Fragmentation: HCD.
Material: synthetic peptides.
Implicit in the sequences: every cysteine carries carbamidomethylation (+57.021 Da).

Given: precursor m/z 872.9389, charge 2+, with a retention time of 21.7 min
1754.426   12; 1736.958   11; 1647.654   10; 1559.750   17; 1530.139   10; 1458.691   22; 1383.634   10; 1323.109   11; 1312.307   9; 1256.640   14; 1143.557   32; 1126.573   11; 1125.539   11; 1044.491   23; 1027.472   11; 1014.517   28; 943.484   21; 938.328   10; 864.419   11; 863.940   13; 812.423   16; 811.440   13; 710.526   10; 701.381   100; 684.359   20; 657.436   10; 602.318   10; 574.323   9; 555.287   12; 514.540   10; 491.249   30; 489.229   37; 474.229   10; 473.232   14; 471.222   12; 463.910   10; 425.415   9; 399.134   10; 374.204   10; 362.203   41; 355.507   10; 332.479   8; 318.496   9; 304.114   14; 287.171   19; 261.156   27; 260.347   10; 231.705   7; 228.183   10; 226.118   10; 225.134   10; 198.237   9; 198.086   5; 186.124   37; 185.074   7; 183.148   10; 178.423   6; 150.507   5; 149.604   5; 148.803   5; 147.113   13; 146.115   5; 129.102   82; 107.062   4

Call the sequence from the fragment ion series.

Charge 2+ and m/z 872.9389 put the neutral mass of the precursor at 1743.863 Da.

y ions read from the C-terminal end; the starting point is water plus a proton (19.018):
y1 147.113: +128.095 = K
y2 261.156: +114.043 = N
y3 362.203: +101.047 = T
y4 491.249: +129.046 = E
y6 701.381: +210.132 = possibly L/I + P (order not shown)
y8 943.484: +242.103 = possibly N + Q (order not shown)
y9 1014.517: +71.033 = A
y10 1143.557: +129.040 = E
y11 1256.640: +113.083 = L/I
y13 1458.691: +202.051 = possibly D + S (order not shown)
y14 1559.750: +101.059 = T
Subtracting the last y ion from MH+: 185.12 = possibly G + K (order not shown)

b series, N-terminal residue first, counted from a proton (1.007):
b2 186.124: +185.117 = possibly G + K (order not shown)
b3 287.171: +101.047 = T
b4 374.204: +87.033 = S
b5 489.229: +115.025 = D
b6 602.318: +113.089 = L/I
b(n) 1044.491: +442.173 = residues left unassigned

The steps fix (185.117 Da)TSDLEA(242.103 Da)(210.132 Da)ETNK, where a mass stands for residues that they leave open. I and L are not distinguished.

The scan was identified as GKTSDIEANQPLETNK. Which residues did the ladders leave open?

The gap of 185.117 is GK, calculated 185.116.
The gap of 242.103 is NQ, calculated 242.102.
The gap of 210.132 is PL, calculated 210.137.
Peptide mass: 1743.864 Da (calculated).

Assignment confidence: secure
Labelled peaks:
y1-H2O 129.102
y1 147.113
b2 186.124
QP internal 226.118
y2 261.156
b3 287.171
TSD internal 304.114
y3 362.203
b4 374.204
b5-H2O 471.222
y4-H2O 473.232
b5 489.229
y4 491.249
b6 602.318
y6-NH3 684.359
y6 701.381
y7-H2O 811.440
y7-NH3 812.423
prec-H2O(2+) 863.940
prec-NH3(2+) 864.419
y8 943.484
y9 1014.517
b10-NH3 1027.472
b10 1044.491
y10-H2O 1125.539
y10 1143.557
y11 1256.640
y13 1458.691
y14 1559.750